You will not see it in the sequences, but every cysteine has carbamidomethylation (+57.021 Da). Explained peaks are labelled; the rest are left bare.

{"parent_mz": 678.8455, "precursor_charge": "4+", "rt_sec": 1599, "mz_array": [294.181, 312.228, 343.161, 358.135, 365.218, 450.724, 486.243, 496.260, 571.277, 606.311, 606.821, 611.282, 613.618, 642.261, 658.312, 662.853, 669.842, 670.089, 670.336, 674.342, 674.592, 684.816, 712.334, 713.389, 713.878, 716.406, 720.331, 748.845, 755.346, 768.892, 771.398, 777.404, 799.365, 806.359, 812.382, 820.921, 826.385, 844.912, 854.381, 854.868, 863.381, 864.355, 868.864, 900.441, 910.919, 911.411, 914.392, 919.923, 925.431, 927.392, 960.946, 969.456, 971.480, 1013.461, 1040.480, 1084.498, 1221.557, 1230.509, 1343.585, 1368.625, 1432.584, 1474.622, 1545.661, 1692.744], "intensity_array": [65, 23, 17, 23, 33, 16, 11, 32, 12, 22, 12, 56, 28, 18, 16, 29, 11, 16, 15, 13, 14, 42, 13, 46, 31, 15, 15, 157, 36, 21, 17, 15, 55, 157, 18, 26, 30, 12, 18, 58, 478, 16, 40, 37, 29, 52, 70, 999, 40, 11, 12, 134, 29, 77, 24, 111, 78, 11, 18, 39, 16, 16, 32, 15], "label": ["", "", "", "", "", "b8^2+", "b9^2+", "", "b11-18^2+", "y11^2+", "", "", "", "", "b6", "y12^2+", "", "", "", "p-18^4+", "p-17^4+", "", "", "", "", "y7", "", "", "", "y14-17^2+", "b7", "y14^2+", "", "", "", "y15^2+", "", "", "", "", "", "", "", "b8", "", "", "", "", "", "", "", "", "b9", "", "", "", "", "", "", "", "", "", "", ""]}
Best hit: DGLRSELEATSQTLEQTHGQLAATR
Assignment confidence: 0.90
PTMs: none; Calculated monoisotopic mass: 2711.3474 Da; Error: +2.0 ppm; Matched intensity: 8%
Likely interfering peptide: VVINDGAFHAVDSSEMAFK, charge 3, m/z 679.66; its peaks: y2 at 294.181, b3 at 312.228, y3 at 365.218, y4 at 496.260, y6 at 712.334, y7 at 799.365, y8 at 914.392, y9 at 1013.461, y10 at 1084.498, y11 at 1221.557, y12 at 1368.625

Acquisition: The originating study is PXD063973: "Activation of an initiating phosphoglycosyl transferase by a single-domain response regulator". Origin (species): Myxococcus xanthus DK 1622. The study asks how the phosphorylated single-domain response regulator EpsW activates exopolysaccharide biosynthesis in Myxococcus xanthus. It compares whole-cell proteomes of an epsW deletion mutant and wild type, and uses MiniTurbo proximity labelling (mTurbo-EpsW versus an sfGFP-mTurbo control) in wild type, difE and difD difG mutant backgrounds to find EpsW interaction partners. Experimental condition: strain: DK1622 background; material: cells. Digestion was done with trypsin. Instrument: Orbitrap Exploris 480, HCD.